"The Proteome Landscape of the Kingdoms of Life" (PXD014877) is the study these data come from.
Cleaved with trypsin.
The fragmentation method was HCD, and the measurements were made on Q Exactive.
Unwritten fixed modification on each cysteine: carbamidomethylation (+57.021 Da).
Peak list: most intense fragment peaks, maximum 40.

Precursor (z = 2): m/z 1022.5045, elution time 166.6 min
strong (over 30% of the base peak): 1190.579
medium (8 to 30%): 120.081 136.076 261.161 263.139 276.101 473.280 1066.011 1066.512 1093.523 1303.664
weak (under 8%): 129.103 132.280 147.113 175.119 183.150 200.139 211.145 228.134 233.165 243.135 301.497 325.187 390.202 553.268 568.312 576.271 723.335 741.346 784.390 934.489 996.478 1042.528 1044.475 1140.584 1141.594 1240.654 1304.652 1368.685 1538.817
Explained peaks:
120.08: imm. F
129.10: y1-H2O
136.08: imm. Y
147.11: y1
183.15: internal-IP-CO
211.15: internal-IP
233.17: a2
243.14: internal-LE
261.16: b2
390.20: b3
568.31: internal-PPPYI
723.34: b6-H2O
741.35: b6
784.39: y13²⁺
996.48: y8
1093.52: y9
1190.58: y10
1303.66: y11
Sequence: FLESTYIPPPYISEMEK - 0.99
Modifications: none; Chemical formula: C96H142N18O29S; Theoretical neutral mass: 2042.9911 Da; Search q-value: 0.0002; Protein: Nucleoporin 210 (NUP210, A0A8V1A6M1); Species: Gallus gallus; Neutral mass: 2042.994 Da